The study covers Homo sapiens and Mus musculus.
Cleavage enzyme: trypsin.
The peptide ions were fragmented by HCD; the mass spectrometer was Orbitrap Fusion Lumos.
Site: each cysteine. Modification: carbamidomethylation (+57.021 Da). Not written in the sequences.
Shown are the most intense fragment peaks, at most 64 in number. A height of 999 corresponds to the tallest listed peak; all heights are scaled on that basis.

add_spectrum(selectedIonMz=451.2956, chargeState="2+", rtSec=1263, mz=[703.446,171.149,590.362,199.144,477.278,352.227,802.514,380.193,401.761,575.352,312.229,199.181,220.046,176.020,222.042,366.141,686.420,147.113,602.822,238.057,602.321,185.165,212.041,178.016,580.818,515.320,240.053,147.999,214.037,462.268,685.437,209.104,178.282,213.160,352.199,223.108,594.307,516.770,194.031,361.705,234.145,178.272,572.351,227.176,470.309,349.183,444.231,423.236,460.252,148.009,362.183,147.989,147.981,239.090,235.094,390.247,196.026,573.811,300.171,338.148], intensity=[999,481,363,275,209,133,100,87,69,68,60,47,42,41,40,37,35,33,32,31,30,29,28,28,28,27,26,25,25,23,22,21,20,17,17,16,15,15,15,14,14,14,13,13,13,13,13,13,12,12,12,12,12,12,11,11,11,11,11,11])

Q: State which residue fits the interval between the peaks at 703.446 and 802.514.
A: The gap is 99.068, which matches valine (V), residue mass 99.068.

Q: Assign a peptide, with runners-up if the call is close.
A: VVLISRSK (confidence 99%)

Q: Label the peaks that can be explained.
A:
147.113	y1
171.149	a2
185.165	internal-VL-28
199.144	b2
199.181	internal-LI-28
213.160	internal-VL
227.176	internal-LI
234.145	y2
312.229	b3
352.227	y6^2+
390.247	y3
401.761	y7^2+
460.252	y4-17
470.309	internal-LISR
477.278	y4
572.351	y5-18
590.362	y5
685.437	y6-18
686.420	y6-17
703.446	y6
802.514	y7

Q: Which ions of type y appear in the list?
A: y1, y2, y3, y4, y5, y6 and y7.

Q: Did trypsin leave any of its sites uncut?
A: The missed-cleavage count is 1, with no cut after R6.

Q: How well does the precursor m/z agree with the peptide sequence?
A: The deviation from the calculated m/z of 451.2951 is +1.1 ppm.